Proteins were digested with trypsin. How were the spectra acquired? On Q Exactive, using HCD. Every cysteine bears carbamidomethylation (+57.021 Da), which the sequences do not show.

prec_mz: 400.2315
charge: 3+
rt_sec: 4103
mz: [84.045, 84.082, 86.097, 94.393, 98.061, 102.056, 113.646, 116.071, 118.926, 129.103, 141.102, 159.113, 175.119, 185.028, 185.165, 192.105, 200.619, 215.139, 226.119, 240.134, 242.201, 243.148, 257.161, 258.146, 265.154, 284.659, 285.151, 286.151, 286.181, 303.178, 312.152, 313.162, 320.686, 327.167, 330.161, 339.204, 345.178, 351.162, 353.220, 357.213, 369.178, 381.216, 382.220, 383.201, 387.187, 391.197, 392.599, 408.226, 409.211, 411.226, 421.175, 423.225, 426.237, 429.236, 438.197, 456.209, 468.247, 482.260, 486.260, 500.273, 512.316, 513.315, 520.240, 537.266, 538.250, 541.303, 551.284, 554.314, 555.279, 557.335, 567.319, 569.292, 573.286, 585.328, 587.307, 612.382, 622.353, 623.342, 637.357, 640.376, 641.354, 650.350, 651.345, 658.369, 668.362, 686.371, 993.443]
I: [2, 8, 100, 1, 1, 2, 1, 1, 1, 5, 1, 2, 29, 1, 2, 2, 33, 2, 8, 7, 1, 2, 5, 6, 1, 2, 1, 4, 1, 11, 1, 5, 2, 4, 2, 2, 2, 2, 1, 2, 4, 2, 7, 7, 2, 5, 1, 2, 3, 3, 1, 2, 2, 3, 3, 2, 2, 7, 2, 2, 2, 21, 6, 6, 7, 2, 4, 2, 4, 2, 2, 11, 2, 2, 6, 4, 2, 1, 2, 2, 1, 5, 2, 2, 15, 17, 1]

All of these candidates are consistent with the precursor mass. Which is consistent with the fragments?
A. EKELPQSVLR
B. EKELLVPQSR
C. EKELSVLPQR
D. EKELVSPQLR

Chosen: C (EKELSVLPQR). Matched b and y ions: 4 for A, 4 for B, 11 for C and 7 for D.

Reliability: 99%
Interpreted peaks:
- 84.045: immonium E-H2O
- 84.082: immonium K-NH3
- 86.097: immonium L/I
- 102.056: a1+
- 175.119: y1+
- 192.105: y3-NH3++
- 200.619: y3++
- 226.119: int(PQ)
- 240.134: b2-H2O+
- 257.161: y4++
- 258.146: b2+
- 285.151: b5-H2O++
- 286.151: y2-NH3+
- 303.178: y2+
- 339.204: int(LPQ)
- 369.178: b3-H2O+
- 382.220: y3-H2O+
- 383.201: y3-NH3+
- 387.187: b3+
- 429.236: int(ELSV)
- 482.260: b4-H2O+
- 500.273: b4+
- 513.315: y4+
- 569.292: b5-H2O+
- 587.307: b5+
- 612.382: y5+
- 668.362: b6-H2O+
- 686.371: b6+